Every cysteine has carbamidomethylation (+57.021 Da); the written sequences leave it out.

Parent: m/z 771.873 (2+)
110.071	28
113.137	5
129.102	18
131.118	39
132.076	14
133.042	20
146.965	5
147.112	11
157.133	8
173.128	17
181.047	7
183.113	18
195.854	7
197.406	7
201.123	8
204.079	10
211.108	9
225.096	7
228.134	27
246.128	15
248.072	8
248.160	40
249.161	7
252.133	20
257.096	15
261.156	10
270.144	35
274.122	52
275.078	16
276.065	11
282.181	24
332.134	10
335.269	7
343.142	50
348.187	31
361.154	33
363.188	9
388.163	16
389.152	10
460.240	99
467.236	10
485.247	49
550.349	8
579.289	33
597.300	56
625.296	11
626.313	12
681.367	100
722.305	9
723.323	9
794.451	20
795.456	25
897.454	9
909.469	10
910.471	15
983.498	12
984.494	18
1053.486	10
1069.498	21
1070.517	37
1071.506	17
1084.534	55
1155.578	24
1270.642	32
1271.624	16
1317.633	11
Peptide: INCATSWIHPDTK
Match probability: 99%
Other possibilities: none in contention
PTMs: only the fixed ones; Monoisotopic mass: 1541.7297 Da; Explained intensity: 32%; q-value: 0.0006; Stretches of unproven order: I1-N2, S6-I8
Labelled peaks:
110.071	immonium H
129.102	y1-H2O+
133.042	immonium C(cam)
147.112	y1+
211.108	b2-NH3+
228.134	b2+
248.160	y2+
363.188	y3+
388.163	b3+
460.240	y4+
579.289	y5-H2O+
597.300	y5+
983.498	y8+
1084.534	y9+
1155.578	y10+

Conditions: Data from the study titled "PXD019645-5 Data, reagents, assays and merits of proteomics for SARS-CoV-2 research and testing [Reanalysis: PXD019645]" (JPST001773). Digestion: trypsin. Instrument used: Orbitrap Fusion Lumos.